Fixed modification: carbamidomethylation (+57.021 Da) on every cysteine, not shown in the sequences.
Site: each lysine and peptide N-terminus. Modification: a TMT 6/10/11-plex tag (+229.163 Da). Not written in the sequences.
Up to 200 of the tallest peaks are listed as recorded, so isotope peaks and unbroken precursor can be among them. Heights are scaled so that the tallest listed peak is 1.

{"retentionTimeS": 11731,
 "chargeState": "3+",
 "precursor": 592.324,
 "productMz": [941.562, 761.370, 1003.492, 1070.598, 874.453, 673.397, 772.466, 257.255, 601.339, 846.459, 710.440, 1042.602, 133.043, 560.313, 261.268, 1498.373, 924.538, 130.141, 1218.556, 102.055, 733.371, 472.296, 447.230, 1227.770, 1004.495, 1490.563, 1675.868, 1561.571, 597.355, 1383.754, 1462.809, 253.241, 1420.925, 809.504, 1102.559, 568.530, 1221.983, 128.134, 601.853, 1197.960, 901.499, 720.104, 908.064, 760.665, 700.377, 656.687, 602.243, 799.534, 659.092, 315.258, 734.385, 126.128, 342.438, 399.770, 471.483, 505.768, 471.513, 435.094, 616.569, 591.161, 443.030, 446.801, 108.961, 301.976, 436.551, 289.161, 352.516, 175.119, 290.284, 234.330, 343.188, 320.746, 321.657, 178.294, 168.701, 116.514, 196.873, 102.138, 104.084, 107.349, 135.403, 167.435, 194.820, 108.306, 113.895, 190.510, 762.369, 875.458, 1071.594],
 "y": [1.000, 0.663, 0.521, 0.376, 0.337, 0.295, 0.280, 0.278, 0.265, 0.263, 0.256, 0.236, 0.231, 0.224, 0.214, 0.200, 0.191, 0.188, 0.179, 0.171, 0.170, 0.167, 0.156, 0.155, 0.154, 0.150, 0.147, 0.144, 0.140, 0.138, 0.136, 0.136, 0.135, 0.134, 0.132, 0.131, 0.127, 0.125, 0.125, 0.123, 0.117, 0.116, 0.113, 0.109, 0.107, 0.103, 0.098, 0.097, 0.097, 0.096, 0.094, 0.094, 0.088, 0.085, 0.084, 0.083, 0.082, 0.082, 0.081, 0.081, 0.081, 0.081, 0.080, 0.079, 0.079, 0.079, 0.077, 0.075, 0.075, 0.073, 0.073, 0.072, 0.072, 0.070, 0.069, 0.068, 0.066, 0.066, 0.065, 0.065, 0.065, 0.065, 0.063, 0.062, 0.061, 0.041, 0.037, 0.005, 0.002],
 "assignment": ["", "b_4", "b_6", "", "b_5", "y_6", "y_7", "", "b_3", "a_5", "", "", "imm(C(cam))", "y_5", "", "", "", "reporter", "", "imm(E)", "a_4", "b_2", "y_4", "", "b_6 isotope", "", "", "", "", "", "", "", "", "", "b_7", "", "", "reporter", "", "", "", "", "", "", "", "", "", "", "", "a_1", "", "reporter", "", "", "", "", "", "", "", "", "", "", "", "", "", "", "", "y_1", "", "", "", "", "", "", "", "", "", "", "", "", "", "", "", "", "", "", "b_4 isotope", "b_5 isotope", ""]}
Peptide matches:
1. LEECLEVLINTGR - 99%
Chemical formula: C73[13C]4H132N19[15N]O25S
Theoretical neutral mass: 1773.9498 Da
Matched intensity: 36%
Bonds covered: 9 of 12
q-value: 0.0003
Protein match: Beta'-coat protein (MGAL_10B047961, A0A8B6CNW7)
Location: 723-735

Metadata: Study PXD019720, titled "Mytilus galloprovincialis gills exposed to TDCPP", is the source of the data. Sampled organism(s): Mytilus galloprovincialis. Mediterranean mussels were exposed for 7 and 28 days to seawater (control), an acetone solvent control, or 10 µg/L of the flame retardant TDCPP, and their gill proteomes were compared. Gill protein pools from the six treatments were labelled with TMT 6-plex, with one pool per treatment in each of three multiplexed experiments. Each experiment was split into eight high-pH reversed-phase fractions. Gill proteins extracted in urea/thiourea/CHAPS, pooled (4 gills), acetone-precipitated, reduced, alkylated, trypsin-digested, TMT6plex-labelled, high-pH reversed-phase fractionated (8 fractions); nanoLC-MS/MS on an LTQ Orbitrap Elite. Recorded for this sample: run type: fraction series; material: gills; mixed conditions: control, solvent control (acetone) and TDCPP 10 µg/L at 7 and 28 days; extract: high pH reversed-phase peptide fraction; fraction: fraction 5. The digest was prepared with trypsin. The mass spectrometer used for acquisition was LTQ Orbitrap Elite.